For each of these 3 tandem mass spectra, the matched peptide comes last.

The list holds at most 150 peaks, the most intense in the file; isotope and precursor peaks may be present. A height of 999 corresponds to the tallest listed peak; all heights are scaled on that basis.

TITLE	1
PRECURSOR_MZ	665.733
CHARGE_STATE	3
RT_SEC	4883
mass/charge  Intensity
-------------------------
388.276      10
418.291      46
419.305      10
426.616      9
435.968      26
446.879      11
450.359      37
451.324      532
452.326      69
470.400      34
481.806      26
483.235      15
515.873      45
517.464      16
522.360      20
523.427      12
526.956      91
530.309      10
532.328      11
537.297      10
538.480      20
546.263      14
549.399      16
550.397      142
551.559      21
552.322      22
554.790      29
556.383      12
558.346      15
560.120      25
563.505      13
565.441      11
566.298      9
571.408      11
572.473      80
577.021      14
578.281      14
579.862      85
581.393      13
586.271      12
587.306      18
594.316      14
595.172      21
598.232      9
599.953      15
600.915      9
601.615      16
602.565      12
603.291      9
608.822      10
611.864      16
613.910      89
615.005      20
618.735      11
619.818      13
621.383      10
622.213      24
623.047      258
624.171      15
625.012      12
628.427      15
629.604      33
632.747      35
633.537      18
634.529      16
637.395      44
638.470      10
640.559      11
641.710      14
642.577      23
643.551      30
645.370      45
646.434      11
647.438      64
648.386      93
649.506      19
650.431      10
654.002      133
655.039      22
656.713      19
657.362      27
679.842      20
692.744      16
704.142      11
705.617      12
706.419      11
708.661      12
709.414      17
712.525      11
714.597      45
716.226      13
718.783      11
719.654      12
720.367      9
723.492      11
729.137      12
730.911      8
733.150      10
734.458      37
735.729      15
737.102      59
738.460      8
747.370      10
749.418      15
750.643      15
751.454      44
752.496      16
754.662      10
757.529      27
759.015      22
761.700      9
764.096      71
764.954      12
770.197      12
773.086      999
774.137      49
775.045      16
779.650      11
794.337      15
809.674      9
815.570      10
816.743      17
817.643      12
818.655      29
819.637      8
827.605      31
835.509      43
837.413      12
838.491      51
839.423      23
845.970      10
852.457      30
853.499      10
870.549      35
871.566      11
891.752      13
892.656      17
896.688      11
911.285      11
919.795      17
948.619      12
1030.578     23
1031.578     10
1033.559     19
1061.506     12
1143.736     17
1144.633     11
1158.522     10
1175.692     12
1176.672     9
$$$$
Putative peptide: (tmtpro)-IPLELC(cam)LTSNVK(tmtpro), probability 99%
Taxon: Homo sapiens
Ions assigned: 418.291 -> b1, 751.454 -> y4, 870.549 -> b5, 554.790 -> y7-NH3^2+, 1030.578 -> b6, 628.427 -> b3, 871.566 -> b5 13C, 1031.578 -> b6 13C

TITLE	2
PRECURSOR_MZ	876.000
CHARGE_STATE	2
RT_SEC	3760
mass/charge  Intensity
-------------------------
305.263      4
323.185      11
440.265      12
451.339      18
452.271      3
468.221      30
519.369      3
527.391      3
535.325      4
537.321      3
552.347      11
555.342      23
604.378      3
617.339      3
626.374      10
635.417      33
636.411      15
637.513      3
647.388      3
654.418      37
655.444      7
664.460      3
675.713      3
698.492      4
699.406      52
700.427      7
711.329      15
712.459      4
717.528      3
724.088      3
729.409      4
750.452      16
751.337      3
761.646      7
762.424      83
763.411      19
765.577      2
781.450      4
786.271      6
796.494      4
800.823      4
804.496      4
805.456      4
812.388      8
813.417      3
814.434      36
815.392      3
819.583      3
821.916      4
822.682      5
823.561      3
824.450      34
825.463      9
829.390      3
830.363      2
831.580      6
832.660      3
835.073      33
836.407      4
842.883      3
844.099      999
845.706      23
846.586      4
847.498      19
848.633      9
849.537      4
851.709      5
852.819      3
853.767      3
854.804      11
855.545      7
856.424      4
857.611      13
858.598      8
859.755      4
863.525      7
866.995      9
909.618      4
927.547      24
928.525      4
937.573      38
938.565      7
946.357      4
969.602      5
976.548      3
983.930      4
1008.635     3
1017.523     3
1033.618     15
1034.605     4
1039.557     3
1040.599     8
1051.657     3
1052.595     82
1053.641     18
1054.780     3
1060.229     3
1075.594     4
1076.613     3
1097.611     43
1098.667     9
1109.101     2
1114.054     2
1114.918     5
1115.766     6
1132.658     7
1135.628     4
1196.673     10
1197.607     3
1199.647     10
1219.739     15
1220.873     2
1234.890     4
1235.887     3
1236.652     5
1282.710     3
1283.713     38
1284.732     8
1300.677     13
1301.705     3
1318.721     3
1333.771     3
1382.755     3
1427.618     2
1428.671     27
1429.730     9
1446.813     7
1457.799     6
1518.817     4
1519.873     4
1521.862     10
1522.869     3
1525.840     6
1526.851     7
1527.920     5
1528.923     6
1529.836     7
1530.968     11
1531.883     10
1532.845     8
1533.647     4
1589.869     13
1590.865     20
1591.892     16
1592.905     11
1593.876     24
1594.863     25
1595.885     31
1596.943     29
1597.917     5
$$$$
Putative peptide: (tmtpro)-YSVGLLDM(ox)TK(tmtpro), probability 99%
Ions assigned: 1052.595 -> b7, 699.406 -> y3, 1097.611 -> y7, 1283.713 -> y9, 937.573 -> b6, 814.434 -> y4, 1033.618 -> y7-CH4SO, 1300.677 -> b9, 1196.673 -> y8, 1199.647 -> b8, 626.374 -> a3, 866.995 -> precursor-H2O^2+, 1040.599 -> y6, 1284.732 -> y9 13C, 938.565 -> b6 13C, 863.525 -> y5-CH4SO, 1034.605 -> b7-H2O, 1135.628 -> b8-CH4SO, 535.325 -> y2-NH3, 1282.710 -> b9-H2O

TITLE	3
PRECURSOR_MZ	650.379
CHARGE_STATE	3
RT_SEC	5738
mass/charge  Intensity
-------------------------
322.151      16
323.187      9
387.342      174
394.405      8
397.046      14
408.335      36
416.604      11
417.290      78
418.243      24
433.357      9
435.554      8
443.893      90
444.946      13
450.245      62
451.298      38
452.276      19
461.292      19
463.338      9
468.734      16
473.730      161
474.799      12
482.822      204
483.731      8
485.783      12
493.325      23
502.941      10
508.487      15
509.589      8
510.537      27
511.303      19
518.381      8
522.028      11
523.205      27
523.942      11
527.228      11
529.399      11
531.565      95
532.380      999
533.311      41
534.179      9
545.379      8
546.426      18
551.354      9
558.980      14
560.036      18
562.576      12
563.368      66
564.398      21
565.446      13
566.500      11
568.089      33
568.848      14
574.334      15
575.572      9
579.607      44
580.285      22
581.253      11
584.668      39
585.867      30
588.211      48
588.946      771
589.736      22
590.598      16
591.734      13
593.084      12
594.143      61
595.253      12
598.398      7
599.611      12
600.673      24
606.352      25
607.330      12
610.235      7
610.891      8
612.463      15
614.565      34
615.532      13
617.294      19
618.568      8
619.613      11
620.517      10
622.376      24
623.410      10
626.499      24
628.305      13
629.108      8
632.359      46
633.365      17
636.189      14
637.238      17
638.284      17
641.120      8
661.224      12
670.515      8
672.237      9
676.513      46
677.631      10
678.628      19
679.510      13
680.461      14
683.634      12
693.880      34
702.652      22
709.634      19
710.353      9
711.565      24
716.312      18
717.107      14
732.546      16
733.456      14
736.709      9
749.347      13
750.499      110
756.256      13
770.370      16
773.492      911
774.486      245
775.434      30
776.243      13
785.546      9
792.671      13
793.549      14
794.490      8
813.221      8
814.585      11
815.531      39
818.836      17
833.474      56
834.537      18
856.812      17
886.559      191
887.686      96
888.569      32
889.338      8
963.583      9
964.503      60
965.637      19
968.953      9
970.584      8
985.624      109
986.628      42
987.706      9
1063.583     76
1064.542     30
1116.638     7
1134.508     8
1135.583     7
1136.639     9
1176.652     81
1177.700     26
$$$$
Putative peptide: (tmtpro)-QLADTMVLPIIQFR, probability 90%
Taxon: Homo sapiens
Ions assigned: 773.492 -> y6, 774.486 -> y6 13C, 886.559 -> y7, 985.624 -> y8, 1176.652 -> b8, 1063.583 -> b7, 450.245 -> y3, 964.503 -> b6, 833.474 -> b5, 986.628 -> y8 13C, 693.880 -> y12-NH3^2+, 493.325 -> y8^2+, 518.381 -> a2, 1116.638 -> y9

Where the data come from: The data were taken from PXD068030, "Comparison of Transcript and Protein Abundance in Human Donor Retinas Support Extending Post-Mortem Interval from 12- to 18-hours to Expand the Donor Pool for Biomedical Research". The sample originates from Homo sapiens. Enzymatic digestion was performed using trypsin. These are CID spectra acquired on Orbitrap Eclipse.